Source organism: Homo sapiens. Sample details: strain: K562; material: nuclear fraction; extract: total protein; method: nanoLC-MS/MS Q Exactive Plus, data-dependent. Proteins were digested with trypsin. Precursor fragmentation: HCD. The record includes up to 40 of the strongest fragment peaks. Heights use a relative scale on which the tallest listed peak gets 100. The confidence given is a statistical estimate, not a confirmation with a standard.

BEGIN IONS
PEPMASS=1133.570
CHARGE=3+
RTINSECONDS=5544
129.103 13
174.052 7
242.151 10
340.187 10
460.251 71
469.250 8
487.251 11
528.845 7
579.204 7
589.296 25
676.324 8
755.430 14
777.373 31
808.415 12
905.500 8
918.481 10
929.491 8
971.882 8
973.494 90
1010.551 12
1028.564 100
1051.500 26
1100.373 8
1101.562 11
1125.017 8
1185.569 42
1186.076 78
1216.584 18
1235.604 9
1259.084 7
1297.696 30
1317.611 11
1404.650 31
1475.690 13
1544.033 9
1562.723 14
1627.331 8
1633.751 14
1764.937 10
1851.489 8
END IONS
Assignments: 460.25 -> y4, 589.30 -> y5, 676.32 -> y6, 777.37 -> y7, 973.49 -> y9, 487.25 -> y9(2+), 1101.56 -> y10, 1216.58 -> y11, 1317.61 -> y12, 1404.65 -> y13, 1475.69 -> y14, 1562.72 -> y15, 1633.75 -> y16, 1185.57 -> y23(2+), 929.49 -> b9, 1028.56 -> b10, 1297.70 -> b13, 1764.94 -> b17, 918.48 -> b18(2+), 1010.55 -> b10-H2O, 242.15 -> LQ internal, 340.19 -> PEL internal, 1186.08 -> y23(2+) iso1
Peptide: SSVKTPETVVPTAPELQASASTDQPVTSEPTSR as its M+1 isotope (80%); else SSVKTPETVVPTAPELQ(deam)ASASTDQPVTSEPTSR (10%)
Precursor neutral mass: 3397.688 Da (M+1 peak)